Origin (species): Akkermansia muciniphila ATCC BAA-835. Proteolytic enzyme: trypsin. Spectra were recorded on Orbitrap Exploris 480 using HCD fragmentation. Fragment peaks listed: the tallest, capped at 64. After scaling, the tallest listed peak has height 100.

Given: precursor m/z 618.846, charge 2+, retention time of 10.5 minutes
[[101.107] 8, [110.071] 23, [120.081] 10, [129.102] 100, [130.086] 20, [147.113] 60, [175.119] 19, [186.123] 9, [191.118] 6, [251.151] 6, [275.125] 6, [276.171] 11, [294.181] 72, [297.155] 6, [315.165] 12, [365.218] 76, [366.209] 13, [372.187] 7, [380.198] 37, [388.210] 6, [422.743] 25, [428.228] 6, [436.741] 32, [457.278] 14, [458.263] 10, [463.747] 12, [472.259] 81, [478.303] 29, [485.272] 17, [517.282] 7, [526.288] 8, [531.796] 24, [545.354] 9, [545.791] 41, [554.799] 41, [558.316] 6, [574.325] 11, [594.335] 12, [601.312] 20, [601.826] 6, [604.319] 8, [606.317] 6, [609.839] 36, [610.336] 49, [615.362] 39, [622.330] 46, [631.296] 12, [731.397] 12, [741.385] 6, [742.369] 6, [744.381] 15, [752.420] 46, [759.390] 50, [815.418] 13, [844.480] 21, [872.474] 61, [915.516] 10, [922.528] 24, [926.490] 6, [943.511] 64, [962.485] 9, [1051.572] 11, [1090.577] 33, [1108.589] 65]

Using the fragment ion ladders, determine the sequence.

The precursor sits at m/z 618.846 with charge 2+, so the neutral mass is 1235.677 Da.

Reading the y ions from the C-terminus, with water plus a proton (19.018) as the start:
y1 147.113: +128.095 = K
y2 294.181: +147.068 = F
y3 365.218: +71.037 = A
y4 478.303: +113.085 = L/I
y5 615.362: +137.059 = H
y6 752.420: +137.058 = H
y8 922.528: +170.108 = a mass that would fit A + V, or G + L/I
y9 1051.572: +129.044 = E
y10 1108.589: +57.017 = G
From the final y ion to the full peptide (MH+): 128.10 = K

The b ions, taken from the N-terminus, build up from a proton (1.007):
b2 186.123: +185.116 = a mass that would fit G + K
b3 315.165: +129.042 = E
b4 372.187: +57.022 = G
b5 485.272: +113.085 = L/I
b6 622.330: +137.058 = H
b7 759.390: +137.060 = H
b8 872.474: +113.084 = L/I
b9 943.511: +71.037 = A
b10 1090.577: +147.066 = F
Whole peptide (MH+, less water) minus the last b ion: 128.10 = K

The peptide comes out as KGEGIHHIAFK, calculated mass 1235.677 Da. Telling L from I takes more than these masses.

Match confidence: almost certain, 99%
Interpreted peaks: a1 = 101.107, imm(H) = 110.071, imm(F) = 120.081, y1-H2O = 129.102, y1-NH3 = 130.086, y1 = 147.113, b2 = 186.123, internal-IH = 251.151, internal-HH = 275.125, y2-H2O = 276.171, y2 = 294.181, b3-H2O = 297.155, b3 = 315.165, y3 = 365.218, b4 = 372.187, b7++ = 380.198, internal-IHH = 388.210, b8-NH3++ = 428.228, b8++ = 436.741, a5 = 457.278, b9-NH3++ = 463.747, b9++ = 472.259, y4 = 478.303, b5 = 485.272, y9-H2O++ = 517.282, y9++ = 526.288, b10++ = 545.791, y10++ = 554.799, a6 = 594.335, b6-H2O = 604.319, precursor-H2O++ = 609.839, precursor-NH3++ = 610.336, y5 = 615.362, b6 = 622.330, a7 = 731.397, b7-H2O = 741.385, b7-NH3 = 742.369, y6 = 752.420, b7 = 759.390, a8 = 844.480, b8 = 872.474, a9 = 915.516, y8 = 922.528, b9-NH3 = 926.490, b9 = 943.511, y9 = 1051.572, b10 = 1090.577, y10 = 1108.589